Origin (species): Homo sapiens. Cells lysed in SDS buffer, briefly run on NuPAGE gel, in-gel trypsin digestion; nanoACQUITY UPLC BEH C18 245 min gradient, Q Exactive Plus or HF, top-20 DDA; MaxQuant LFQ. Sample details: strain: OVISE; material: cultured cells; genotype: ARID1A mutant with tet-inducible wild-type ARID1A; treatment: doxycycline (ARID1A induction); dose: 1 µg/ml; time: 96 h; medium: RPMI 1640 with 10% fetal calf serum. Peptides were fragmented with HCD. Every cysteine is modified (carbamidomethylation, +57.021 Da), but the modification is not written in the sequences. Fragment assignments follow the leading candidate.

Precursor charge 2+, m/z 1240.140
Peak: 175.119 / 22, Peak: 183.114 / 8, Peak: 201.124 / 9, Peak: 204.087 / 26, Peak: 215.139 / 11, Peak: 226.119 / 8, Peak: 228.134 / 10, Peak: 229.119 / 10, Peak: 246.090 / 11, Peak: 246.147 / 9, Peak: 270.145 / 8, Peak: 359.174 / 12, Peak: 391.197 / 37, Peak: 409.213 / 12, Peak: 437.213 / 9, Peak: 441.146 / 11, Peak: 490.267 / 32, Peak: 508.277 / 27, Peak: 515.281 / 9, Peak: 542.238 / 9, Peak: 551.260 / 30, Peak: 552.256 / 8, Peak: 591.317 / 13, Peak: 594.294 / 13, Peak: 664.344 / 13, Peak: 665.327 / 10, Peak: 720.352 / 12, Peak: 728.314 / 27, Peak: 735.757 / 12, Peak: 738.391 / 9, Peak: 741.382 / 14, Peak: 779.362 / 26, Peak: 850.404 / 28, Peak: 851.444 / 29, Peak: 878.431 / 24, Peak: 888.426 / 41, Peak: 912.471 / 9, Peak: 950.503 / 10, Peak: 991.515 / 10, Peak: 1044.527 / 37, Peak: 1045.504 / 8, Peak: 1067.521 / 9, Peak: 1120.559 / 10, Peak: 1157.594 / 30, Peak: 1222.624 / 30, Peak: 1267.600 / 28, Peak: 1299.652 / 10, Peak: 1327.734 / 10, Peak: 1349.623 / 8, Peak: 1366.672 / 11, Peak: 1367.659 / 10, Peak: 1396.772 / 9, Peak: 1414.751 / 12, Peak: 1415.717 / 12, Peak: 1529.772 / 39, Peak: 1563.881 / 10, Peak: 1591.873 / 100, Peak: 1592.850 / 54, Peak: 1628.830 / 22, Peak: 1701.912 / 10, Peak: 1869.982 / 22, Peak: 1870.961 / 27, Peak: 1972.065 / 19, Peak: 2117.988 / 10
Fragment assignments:
888.426  y8
1044.527  y9 +R
1157.594  y10 +L
1327.734  y12 +GI
1414.751  y13 +S
1529.772  y14 +D
1628.830  y15 +V
1870.961  y17 +EL
409.213  b4
508.277  b5 +V
851.444  b8 +TEL
950.503  b9 +V
1591.873  b15
391.197  b4-H2O
490.267  b5-H2O
591.317  b6-H2O
720.352  b7-H2O
183.114  internal VT-H2O
201.124  internal VT
Putative peptide: [Gln->pyro-Glu]-QPVTVTELVDSGILRPSTVNELE
Est. probability: 90%
Other possibilities: none in contention
Monoisotopic mass: 2478.2853 Da; Explained intensity: 43%; Backbone bonds with an ion: 10 of 22; From protein: Desmoplakin (DSP, P15924); Taxon: Homo sapiens; Neutral mass: 2478.265 Da